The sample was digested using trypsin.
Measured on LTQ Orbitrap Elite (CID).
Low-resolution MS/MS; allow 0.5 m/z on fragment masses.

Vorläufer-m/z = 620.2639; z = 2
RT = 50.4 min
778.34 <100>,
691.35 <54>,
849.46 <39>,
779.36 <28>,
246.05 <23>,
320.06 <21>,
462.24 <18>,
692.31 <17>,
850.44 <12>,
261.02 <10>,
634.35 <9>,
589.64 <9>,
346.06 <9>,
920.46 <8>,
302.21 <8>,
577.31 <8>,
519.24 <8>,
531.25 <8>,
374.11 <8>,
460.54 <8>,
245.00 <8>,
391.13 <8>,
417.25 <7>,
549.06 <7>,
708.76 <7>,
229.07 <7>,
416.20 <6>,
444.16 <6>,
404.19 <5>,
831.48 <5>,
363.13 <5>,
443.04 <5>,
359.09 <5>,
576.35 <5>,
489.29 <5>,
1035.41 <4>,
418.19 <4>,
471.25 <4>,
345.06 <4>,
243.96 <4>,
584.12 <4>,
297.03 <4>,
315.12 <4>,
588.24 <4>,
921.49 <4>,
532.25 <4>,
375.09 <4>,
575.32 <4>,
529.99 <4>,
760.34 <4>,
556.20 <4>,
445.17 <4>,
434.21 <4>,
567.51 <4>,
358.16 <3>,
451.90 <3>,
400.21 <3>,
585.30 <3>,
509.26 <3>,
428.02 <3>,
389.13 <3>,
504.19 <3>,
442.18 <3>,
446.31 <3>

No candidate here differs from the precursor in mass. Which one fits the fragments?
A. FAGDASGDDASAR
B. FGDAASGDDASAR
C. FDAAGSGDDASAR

(B)
Ion matches (b and y): 11 for A, 15 for B and 11 for C.

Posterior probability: 0.99
Identified fragments: 246.05: y2 | 404.19: y4 | 519.24: y5 | 634.35: y6 | 691.35: y7 | 346.06: y7++ | 778.34: y8 | 849.46: y9 | 920.46: y10 | 1035.41: y11 | 320.06: b3 | 391.13: b4 | 462.24: b5 | 229.07: y2-NH3 | 315.12: y3-H2O | 760.34: y8-H2O | 302.21: b3-H2O | 374.11: b4-NH3 | 444.16: b5-H2O | 531.25: b6-H2O | 588.24: b7-H2O | 363.13: a4 | 434.21: a5 | 532.25: b6-H2O M+1 | 692.31: y7 M+1 | 779.36: y8 M+1 | 850.44: y9 M+1 | 921.49: y10 M+1